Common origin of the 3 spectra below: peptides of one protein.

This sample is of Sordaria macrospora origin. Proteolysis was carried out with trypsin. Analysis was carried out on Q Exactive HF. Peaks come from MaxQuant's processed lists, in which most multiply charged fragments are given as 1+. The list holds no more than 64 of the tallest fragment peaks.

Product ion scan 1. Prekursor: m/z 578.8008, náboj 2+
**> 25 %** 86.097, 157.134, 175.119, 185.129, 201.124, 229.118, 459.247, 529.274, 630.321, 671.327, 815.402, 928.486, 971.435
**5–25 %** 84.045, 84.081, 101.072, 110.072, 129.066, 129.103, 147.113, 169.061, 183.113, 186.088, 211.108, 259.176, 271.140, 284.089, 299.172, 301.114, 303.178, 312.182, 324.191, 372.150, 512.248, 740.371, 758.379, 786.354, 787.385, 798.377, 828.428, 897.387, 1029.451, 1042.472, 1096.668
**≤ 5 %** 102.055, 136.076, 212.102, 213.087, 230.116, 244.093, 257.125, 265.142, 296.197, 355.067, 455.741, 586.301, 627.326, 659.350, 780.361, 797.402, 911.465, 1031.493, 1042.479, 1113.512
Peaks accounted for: y1 +R = 175.12; y2 +Q = 303.18; y4 +PE = 529.27; y5 +T = 630.32; y6 +Q = 758.38; y7 +G = 815.40; y8 +I = 928.49; b2 +EV = 229.12; y4-17 = 512.25; y6-18 = 740.37; y7-17 = 798.38; y8-17 = 911.47; y8-18^2 = 455.74; b2-18 = 211.11; b3-18 = 324.19; a1 = 102.06; a2 = 201.12; internal GQ = 186.09; internal QT-18 = 212.10; internal QT = 230.12; internal IGQ = 299.17; imm. E-18 = 84.05; imm. L/I = 86.10; imm. Q = 101.07
Suggested sequence: EVIGQTPEQR, 0.99

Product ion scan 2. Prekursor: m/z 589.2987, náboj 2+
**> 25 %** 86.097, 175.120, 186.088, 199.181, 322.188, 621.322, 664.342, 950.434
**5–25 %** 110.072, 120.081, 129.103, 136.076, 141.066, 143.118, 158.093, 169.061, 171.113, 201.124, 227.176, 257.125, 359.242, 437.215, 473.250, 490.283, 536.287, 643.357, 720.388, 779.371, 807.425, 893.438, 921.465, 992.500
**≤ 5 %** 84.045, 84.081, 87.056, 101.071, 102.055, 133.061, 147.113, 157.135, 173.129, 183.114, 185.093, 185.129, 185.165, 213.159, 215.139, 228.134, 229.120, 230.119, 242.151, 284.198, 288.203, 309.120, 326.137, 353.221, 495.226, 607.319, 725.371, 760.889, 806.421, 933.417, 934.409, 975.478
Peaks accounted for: y1 +R = 175.12; y2 +L = 288.20; y3 +A = 359.24; y4 +M = 490.28; y5 +M = 621.32; y6 +V = 720.39; y7 +S = 807.43; y8 +N = 921.47; y9 +A = 992.50; b2 +AN = 186.09; b3 +A = 257.13; y4-17 = 473.25; y9-17 = 975.48; b2-17 = 169.06; a2 = 158.09; imm. L/I = 86.10; imm. N = 87.06
Suggested sequence: ANANSVMMALR, 0.99

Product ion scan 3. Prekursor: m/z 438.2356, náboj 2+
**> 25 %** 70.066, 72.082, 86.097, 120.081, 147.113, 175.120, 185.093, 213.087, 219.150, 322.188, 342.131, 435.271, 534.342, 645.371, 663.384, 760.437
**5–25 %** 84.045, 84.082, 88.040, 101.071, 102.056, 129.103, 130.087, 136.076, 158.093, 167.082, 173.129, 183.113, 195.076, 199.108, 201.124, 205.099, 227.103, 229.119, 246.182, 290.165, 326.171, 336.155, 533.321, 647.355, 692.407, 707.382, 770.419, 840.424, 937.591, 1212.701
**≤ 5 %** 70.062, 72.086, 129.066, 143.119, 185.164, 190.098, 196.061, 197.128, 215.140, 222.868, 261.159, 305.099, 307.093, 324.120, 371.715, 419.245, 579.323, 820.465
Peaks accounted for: y1 +R = 175.12; y2 +F = 322.19; y3 +L = 435.27; y4 +V = 534.34; y5 +E = 663.38; y6 +P = 760.44; b2 +DP = 213.09; b3 +E = 342.13; y1-17 = 158.09; y5-18 = 645.37; y6-18^2 = 371.72; b2-18 = 195.08; b3-18 = 324.12; a1 = 88.04; a2 = 185.09; internal PE-28 = 199.11; internal EV-28 = 201.12; internal PE = 227.10; internal EV = 229.12; internal LF = 261.16; internal PEV = 326.17; imm. P = 70.07; imm. V = 72.08; imm. E-18 = 84.05; imm. L/I = 86.10; imm. E = 102.06; imm. F = 120.08
Suggested sequence: DPEVLFR, 0.99

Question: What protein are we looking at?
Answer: Uncharacterized protein (SMACR_01567, A0A8S9A1I9).

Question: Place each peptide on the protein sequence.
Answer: ANANSVMMALR (650-660), DPEVLFR (750-756), EVIGQTPEQR (786-795).

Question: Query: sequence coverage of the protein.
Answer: The sequence coverage is 28 of 809 residues, equal to 3%.